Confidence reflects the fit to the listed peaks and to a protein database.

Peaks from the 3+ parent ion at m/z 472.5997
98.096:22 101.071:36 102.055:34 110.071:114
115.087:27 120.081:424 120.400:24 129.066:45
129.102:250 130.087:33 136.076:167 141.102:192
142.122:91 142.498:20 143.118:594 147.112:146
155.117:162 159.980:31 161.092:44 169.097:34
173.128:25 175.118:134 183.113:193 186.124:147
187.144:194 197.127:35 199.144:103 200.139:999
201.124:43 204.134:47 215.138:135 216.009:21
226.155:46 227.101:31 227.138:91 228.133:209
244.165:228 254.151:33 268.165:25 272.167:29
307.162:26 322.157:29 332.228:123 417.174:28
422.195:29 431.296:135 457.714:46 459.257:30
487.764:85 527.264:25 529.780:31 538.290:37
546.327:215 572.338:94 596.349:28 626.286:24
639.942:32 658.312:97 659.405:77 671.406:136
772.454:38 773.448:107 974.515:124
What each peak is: y1 (147.112), y2 (332.228), y3 (431.296), y4 (546.327), y5 (659.405), y6 (773.448), y8 (974.515), y8²⁺ (487.764), y9²⁺ (538.290), b2 (228.133), y1-H2O (129.102), y1-NH3 (130.087), y9-NH3²⁺ (529.780), a2 (200.139), internal-TSNN (417.174)
Match: NILTSNNIDVK(cam)K [75%]; anything else [25%]

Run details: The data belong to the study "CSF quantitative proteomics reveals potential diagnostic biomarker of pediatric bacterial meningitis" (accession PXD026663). This one is from Homo sapiens. Experimental condition: material: cerebrospinal fluid. Digestion enzyme: trypsin. These spectra were measured on Q Exactive. The software merged each recognised isotope cluster into one peak at charge 1.